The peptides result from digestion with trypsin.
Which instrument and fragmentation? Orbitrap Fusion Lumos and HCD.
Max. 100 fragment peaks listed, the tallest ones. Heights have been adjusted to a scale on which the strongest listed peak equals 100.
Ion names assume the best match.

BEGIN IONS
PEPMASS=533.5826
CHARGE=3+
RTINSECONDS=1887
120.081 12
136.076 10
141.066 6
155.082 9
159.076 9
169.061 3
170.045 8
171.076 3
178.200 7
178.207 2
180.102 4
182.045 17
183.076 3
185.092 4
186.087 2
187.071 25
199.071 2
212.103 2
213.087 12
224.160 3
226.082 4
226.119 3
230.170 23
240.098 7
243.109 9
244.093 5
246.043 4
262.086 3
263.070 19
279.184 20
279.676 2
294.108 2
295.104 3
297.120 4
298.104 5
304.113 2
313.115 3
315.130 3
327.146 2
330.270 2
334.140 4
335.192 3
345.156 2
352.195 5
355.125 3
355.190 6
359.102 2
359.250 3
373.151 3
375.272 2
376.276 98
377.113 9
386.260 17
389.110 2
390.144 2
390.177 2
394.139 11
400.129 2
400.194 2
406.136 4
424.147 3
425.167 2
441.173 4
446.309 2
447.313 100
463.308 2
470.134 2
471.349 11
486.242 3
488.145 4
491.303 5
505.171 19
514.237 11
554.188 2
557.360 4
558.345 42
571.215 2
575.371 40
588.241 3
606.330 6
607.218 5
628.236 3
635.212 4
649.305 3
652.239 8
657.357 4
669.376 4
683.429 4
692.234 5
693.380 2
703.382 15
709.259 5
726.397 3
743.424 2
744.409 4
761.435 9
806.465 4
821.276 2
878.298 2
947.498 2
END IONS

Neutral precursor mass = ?
Using (m/z − 1.00728) × 3, the mass is 1597.726 Da.

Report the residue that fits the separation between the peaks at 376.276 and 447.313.
The residue matching the gap of 71.037 is alanine (A), residue mass 71.037.

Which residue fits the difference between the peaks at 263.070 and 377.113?
The gap equals 114.043 and corresponds to asparagine (N), which has a residue mass of 114.043.

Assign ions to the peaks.
376.276 (y1); 447.313 (y2); 224.160 (y2++); 575.371 (y3); 761.435 (y5); 947.498 (y7); 263.070 (b2); 377.113 (b3); 505.171 (b4); 652.239 (b5); 709.259 (b6); 359.250 (y1-NH3); 557.360 (y3-H2O); 558.345 (y3-NH3); 279.676 (y3-NH3++); 743.424 (y5-H2O); 744.409 (y5-NH3); 199.071 (b2-CH4SO); 313.115 (b3-CH4SO); 359.102 (b3-H2O); 441.173 (b4-CH4SO); 488.145 (b4-NH3); 588.241 (b5-CH4SO); 635.212 (b5-NH3); 692.234 (b6-NH3); 821.276 (b7-NH3); 878.298 (b8-NH3); 159.076 (GE-CO internal); 169.061 (GE-H2O internal); 187.071 (GE internal); 226.082 (GEG-H2O internal); 243.109 (NQ internal); 244.093 (GEG internal); 262.086 (M[Oxidation]N internal); 297.120 (GEQ-H2O internal); 315.130 (GEQ internal); 334.140 (FGE internal); 390.144 (M[Oxidation]NQ internal); 390.177 (NQF internal); 120.081 (F immonium); 230.170 (tag ion)

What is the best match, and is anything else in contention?
DM[Oxidation]NQFGEGEQAK[TMT6plex], probability 0.99